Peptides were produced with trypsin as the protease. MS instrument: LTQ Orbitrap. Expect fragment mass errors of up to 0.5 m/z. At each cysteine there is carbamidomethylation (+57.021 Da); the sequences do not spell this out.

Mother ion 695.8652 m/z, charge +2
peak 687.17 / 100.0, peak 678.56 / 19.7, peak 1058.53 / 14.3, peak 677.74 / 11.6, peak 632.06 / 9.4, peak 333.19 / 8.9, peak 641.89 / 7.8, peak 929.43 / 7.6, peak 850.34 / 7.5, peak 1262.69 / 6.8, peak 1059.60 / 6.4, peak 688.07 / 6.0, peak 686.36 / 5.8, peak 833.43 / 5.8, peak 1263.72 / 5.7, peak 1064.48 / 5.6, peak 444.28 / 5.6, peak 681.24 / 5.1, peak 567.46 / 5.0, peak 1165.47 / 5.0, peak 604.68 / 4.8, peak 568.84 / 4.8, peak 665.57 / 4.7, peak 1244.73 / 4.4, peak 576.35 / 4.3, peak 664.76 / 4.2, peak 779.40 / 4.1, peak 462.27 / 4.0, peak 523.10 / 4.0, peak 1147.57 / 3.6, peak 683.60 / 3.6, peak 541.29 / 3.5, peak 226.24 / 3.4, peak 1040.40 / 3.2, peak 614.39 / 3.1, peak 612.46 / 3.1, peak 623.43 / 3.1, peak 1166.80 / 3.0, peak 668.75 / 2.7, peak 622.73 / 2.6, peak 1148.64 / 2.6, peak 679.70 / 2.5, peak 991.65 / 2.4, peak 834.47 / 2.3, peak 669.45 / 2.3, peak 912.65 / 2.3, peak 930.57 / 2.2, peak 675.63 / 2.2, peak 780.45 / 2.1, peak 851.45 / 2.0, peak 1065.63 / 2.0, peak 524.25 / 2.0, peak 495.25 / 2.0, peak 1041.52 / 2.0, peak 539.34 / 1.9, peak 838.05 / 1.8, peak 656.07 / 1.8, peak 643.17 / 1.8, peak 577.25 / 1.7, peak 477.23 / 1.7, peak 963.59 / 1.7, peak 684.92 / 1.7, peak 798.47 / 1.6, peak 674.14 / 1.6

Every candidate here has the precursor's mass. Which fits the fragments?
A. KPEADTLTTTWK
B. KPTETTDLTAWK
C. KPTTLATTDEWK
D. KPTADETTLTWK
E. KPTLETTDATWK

Option C.

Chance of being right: 0.99
Annotated peaks: 226.24 = b2 | 333.19 = y2 | 444.28 = y3-H2O | 462.27 = y3 | 541.29 = b5 | 612.46 = b6 | 632.06 = y11(2+) | 678.56 = y5 | 679.70 = y5 isotope | 687.17 = p-H2O(2+) | 779.40 = y6 | 780.45 = y6 isotope | 833.43 = y7-NH3 | 834.47 = y7-NH3 isotope | 850.34 = y7 | 851.45 = y7 isotope | 929.43 = b9 | 930.57 = b9 isotope | 1040.40 = b10-H2O | 1058.53 = b10 | 1059.60 = b10 isotope | 1064.48 = y9 | 1065.63 = y9 isotope | 1147.57 = y10-H2O | 1165.47 = y10 | 1262.69 = y11 | 1263.72 = y11 isotope